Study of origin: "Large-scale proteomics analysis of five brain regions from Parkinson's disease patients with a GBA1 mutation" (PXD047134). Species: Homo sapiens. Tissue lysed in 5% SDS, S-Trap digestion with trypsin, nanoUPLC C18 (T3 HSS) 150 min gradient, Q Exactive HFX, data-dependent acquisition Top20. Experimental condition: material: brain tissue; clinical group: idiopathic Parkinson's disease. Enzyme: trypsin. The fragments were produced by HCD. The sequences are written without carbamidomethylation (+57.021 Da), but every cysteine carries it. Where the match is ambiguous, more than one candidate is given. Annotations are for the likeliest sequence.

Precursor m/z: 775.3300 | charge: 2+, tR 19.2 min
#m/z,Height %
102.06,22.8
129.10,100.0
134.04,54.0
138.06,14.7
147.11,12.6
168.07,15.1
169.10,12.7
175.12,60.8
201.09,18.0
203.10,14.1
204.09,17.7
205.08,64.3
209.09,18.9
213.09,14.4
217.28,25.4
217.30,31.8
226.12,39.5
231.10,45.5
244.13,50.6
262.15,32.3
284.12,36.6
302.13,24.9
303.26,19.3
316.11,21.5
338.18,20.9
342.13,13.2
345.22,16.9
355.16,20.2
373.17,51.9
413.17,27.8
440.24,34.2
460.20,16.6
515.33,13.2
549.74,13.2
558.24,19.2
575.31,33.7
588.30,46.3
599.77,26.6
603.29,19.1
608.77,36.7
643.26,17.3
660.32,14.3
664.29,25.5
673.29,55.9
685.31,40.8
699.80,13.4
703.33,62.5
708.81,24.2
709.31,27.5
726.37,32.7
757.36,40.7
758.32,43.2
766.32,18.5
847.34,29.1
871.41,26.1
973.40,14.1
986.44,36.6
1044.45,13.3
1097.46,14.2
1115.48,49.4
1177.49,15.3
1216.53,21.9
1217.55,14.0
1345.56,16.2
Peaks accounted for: {"y1 +D": 134.04, "y2 +A": 205.08, "y8": 847.34, "y11 +SKD": 1177.49, "b2 +N[+0.9840]K": 244.13, "b3 +E": 373.17, "b4 +S": 460.20, "b5 +K": 588.30, "b6 +D": 703.33, "b8 +PA": 871.41, "b9 +D": 986.44, "b10 +E": 1115.48, "b10++": 558.24, "b11 +T": 1216.53, "b11++": 608.77, "b12++ +E": 673.29, "b13++ +A": 708.81, "y3-H2O": 316.11, "b2-H2O": 226.12, "b3-H2O": 355.16, "b6-H2O": 685.31, "b11-H2O++": 599.77, "b12-H2O++": 664.29, "b13-H2O++": 699.80, "precursor-H2O++": 766.32, "internal PA": 169.10, "internal EA": 201.09, "internal ET-CO": 203.10, "internal DP": 213.09, "internal ET": 231.10, "internal DPA": 284.12, "internal TEA": 302.13, "internal PADE": 413.17, "internal PADETE": 643.26, "immonium E": 102.06, "b13++ iso1": 709.31}
Call: N[+0.9840]KESKDPADETEAD - confident, 99%
Mods: deamidation on N1
Elemental formula: C61H96N16O31
Monoisotopic mass: 1548.6427 Da
Explained intensity: 61%
Cleavages seen: 11 of 13
Source protein: Stathmin (STMN1, P16949)
Neutral mass: 1548.645 Da
Order not fixed by the main ion series: N1-K2, P7-A8